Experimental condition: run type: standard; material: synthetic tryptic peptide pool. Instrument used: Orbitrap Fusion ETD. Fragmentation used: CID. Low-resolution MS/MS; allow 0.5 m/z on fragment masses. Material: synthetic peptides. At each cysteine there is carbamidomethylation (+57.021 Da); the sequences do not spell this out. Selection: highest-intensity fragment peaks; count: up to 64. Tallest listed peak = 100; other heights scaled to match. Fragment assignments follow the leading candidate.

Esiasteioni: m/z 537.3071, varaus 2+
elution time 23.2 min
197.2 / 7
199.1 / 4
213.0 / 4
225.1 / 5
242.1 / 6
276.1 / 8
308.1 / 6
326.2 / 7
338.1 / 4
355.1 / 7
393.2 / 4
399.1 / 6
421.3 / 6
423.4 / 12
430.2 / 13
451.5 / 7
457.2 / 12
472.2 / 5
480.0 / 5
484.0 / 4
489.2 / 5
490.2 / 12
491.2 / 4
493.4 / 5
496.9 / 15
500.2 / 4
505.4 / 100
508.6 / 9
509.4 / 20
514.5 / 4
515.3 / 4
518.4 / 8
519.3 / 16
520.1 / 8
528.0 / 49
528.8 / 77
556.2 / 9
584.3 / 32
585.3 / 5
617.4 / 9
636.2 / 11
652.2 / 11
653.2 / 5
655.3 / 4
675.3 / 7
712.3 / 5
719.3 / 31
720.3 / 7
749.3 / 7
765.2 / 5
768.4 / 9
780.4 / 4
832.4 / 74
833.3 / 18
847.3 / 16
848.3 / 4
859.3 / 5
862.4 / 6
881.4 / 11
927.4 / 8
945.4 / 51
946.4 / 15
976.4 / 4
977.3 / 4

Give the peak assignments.
| m/z | ion |
|---|---|
| 225.1 | b(2)-17 |
| 242.1 | b(2) |
| 276.1 | y(2)-18 |
| 338.1 | b(3)-17 |
| 355.1 | b(3) |
| 457.2 | y(3) |
| 500.2 | b(4)-18 |
| 518.4 | b(4) |
| 528.0 | precursor-18^2+ |
| 556.2 | y(4) |
| 617.4 | b(5) |
| 719.3 | y(5) |
| 720.3 | y(5) isotope |
| 780.4 | b(6) |
| 832.4 | y(6) |
| 833.3 | y(6) isotope |
| 927.4 | b(7) |
| 945.4 | y(7) |
| 946.4 | y(7) isotope |

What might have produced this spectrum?
#1 KIIYVYM[+15.9949]K | high, 99%

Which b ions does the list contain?
b2, b3, b4, b5, b6 and b7.